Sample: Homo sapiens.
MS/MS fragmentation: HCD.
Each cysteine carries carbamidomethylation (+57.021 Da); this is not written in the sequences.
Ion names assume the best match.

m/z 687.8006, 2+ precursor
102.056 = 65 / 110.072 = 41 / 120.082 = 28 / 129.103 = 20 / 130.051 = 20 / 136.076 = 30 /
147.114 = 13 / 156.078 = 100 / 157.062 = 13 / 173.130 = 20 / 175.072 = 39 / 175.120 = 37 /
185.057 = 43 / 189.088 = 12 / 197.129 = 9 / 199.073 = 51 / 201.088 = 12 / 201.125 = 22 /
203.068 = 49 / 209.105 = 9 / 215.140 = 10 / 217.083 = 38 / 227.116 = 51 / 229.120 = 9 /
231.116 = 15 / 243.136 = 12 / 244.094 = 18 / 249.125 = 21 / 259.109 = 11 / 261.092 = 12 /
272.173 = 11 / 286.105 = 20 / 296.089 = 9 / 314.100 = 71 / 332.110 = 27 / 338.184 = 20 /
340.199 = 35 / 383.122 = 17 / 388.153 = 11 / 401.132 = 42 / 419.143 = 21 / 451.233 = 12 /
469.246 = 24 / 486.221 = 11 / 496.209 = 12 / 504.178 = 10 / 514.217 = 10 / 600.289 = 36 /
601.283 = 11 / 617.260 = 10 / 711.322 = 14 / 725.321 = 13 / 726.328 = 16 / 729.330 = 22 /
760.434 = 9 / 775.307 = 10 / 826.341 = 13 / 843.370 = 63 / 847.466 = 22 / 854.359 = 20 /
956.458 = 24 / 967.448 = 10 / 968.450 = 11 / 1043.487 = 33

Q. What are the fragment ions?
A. 156.078 is y1; 314.100 is b3-H2O; 102.056 is imm(E); 843.370 is y7; 227.116 is y2; 199.073 is int SE-H2O; 203.068 is b2; 185.057 is b2-H2O; 401.132 is b4-H2O; 110.072 is imm(H); 175.072 is a2; 217.083 is int SE; 600.289 is y5; 340.199 is y3; 1043.487 is y9; 332.110 is b3; 469.246 is y4; 956.458 is y8; 201.125 is int SL; 729.330 is y6; 419.143 is b4; 173.130 is int SL-CO; 244.094 is int NE; 711.322 is y6-H2O; 826.341 is y7-NH3; 243.136 is int EL; 261.092 is int EM; 451.233 is y4-H2O; 189.088 is int SE-CO; 215.140 is int EL-CO; 504.178 is int NEME; 775.307 is b7; 514.217 is b5-H2O; 209.105 is y2-H2O

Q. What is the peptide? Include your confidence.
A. DSESLNEMELAH, very high

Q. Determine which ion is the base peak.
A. m/z 156.078 represents y1, namely the last residue (H), charge 1+.

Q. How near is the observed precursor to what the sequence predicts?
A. Calculated m/z: 687.7957; error: +7.1 ppm.

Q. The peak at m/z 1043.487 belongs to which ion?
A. For m/z 1043.487, the assignment is y9: the last 9 residues (SLNEMELAH), charge 1+.

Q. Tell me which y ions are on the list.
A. y1, y2, y3, y4, y5, y6, y7, y8 and y9.